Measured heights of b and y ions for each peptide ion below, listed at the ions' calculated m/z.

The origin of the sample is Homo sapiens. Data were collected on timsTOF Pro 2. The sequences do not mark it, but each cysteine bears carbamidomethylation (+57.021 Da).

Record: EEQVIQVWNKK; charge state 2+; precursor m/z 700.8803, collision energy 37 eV
1. (387.1510,100) [b3+]
2. (389.2507,53) [y3+]
3. (486.2195,79) [b4+]
4. (575.3300,31) [y4+]
5. (599.3035,59) [b5+]
6. (674.3984,18) [y5+]
7. (802.4570,72) [y6+]
8. (826.4305,23) [b7+]
9. (915.5411,39) [y7+]
10. (1014.6095,33) [y8+]
11. (1142.6681,29) [y9+]

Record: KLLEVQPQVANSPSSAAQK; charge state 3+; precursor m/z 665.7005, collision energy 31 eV
1. (346.2085,37) [y3+]
2. (355.2704,41) [b3+]
3. (445.2223,61) [y9++]
4. (468.7793,45) [b8++]
5. (484.3130,46) [b4+]
6. (504.2776,62) [y5+]
7. (518.3135,36) [b9++]
8. (553.8320,100) [b10++]
9. (583.3813,52) [b5+]
10. (591.3097,27) [y6+]
11. (610.8535,33) [b11++]
12. (642.8307,44) [y13++]
13. (654.3695,54) [b12++]
14. (688.3624,66) [y7+]
15. (711.4399,61) [b6+]
16. (775.3945,75) [y8+]
17. (808.4927,16) [b7+]
18. (889.4374,63) [y9+]
19. (936.5513,31) [b8+]
20. (960.4745,20) [y10+]
21. (1035.6198,30) [b9+]
22. (1059.5430,32) [y11+]
23. (1220.6997,28) [b11+]
24. (1284.6543,37) [y13+]

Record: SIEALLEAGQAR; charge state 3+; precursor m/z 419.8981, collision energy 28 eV
1. (401.2031,61) [b4+]
2. (431.2361,53) [y4+]
3. (502.2732,100) [y5+]
4. (514.2871,60) [b5+]
5. (631.3158,57) [y6+]

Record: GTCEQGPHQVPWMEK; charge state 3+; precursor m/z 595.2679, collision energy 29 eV
1. (276.1554,61) [y2+]
2. (319.1071,51) [b3+]
3. (345.6676,54) [y5++]
4. (395.2018,87) [y6++]
5. (407.1959,42) [y3+]
6. (448.1497,59) [b4+]
7. (527.7606,75) [y8++]
8. (576.2083,80) [b5+]
9. (576.2869,52) [y9++]
10. (593.2752,29) [y4+]
11. (596.2642,43) [b11++]
12. (604.7977,49) [y10++]
13. (668.8270,45) [y11++]
14. (690.3279,24) [y5+]
15. (733.3483,100) [y12++]
16. (789.3964,39) [y6+]
17. (813.3636,81) [y13++]
18. (819.3454,44) [b14++]
19. (917.4550,39) [y7+]
20. (1151.5667,27) [y9+]
21. (1191.5211,35) [b11+]
22. (1208.5881,31) [y10+]

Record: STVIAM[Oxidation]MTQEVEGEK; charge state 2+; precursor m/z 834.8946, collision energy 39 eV
1. (288.1554,100) [b3+]
2. (333.1768,62) [y3+]
3. (401.2395,75) [b4+]
4. (462.2195,78) [y4+]
5. (472.2766,91) [b5+]
6. (561.2878,49) [y5+]
7. (690.3304,42) [y6+]
8. (818.3890,47) [y7+]
9. (851.4001,61) [b8+]
10. (919.4367,65) [y8+]
11. (1050.4772,66) [y9+]
12. (1197.5126,54) [y10+]
13. (1268.5497,33) [y11+]

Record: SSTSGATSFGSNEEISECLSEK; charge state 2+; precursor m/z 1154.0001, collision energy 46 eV
1. (476.2715,100) [y4+]
2. (592.2573,51) [b7+]
3. (636.3021,53) [y5+]
4. (826.3577,36) [b9+]
5. (1337.5890,71) [y11+]
6. (1342.5393,48) [b14+]
7. (1481.6425,46) [y13+]

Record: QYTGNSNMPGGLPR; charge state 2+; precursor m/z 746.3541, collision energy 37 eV
1. (272.1717,28) [y2+]
2. (292.1292,51) [b2+]
3. (393.1768,52) [b3+]
4. (450.1983,22) [b4+]
5. (499.2987,100) [y5+]
6. (564.2413,65) [b5+]
7. (596.3515,77) [y6+]
8. (651.2733,42) [b6+]
9. (727.3920,34) [y7+]
10. (765.3162,53) [b7+]
11. (841.4349,40) [y8+]
12. (928.4669,55) [y9+]
13. (1042.5099,38) [y10+]
14. (1099.5312,44) [y11+]
15. (1200.5790,43) [y12+]

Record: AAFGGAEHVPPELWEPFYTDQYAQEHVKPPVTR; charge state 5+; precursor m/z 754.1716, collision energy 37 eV
1. (569.3406,98) [y5+]
2. (604.2726,48) [b7+]
3. (631.3542,95) [y11++]
4. (697.4355,66) [y6+]
5. (741.3315,100) [b8+]
6. (796.5040,75) [y7+]
7. (840.3999,87) [b9+]
8. (884.9525,78) [y15++]
9. (933.5629,45) [y8+]

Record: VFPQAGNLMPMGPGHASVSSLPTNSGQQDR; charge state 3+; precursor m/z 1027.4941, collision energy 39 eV
1. (344.1969,96) [b3+]
2. (501.7336,84) [y9++]
3. (543.2925,100) [b5+]
4. (600.3140,27) [b6+]
5. (603.2845,56) [y5+]
6. (690.3165,71) [y6+]
7. (827.4410,51) [b8+]
8. (947.9537,45) [y19++]
9. (958.4815,52) [b9+]
10. (1002.4599,76) [y9+]
11. (1040.0111,98) [b21++]
12. (1062.0004,7) [y21++]
13. (1127.5206,19) [y22++]
14. (1202.5760,7) [y11+]
15. (1269.5948,69) [y25++]

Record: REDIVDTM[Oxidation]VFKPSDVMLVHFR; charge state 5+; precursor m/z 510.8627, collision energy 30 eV
1. (286.1510,76) [b2+]
2. (401.1779,58) [b3+]
3. (459.2463,60) [y3+]
4. (514.2620,83) [b4+]
5. (558.3147,76) [y4+]
6. (671.3987,56) [y5+]
7. (728.3574,100) [b6+]
8. (738.3950,60) [y12++]
9. (802.4393,36) [y6+]
10. (1016.5346,45) [y8+]
11. (1200.6194,87) [y10+]

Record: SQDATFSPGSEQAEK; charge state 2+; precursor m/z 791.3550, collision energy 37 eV
1. (216.0979,61) [b2+]
2. (276.1554,54) [y2+]
3. (331.1248,43) [b3+]
4. (402.1619,46) [b4+]
5. (475.2511,31) [y4+]
6. (503.2096,59) [b5+]
7. (604.2937,25) [y5+]
8. (650.2780,29) [b6+]
9. (737.3101,25) [b7+]
10. (748.3472,36) [y7+]
11. (845.4000,100) [y8+]
12. (932.4319,37) [y9+]
13. (1079.5004,29) [y10+]
14. (1180.5481,22) [y11+]
15. (1251.5852,26) [y12+]
16. (1366.6121,19) [y13+]

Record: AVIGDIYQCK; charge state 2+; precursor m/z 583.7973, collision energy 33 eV
1. (307.1435,54) [y2+]
2. (341.2183,50) [b4+]
3. (435.2020,100) [y3+]
4. (456.2453,44) [b5+]
5. (598.2654,51) [y4+]
6. (711.3494,91) [y5+]
7. (826.3763,53) [y6+]
8. (883.3978,95) [y7+]
9. (996.4819,41) [y8+]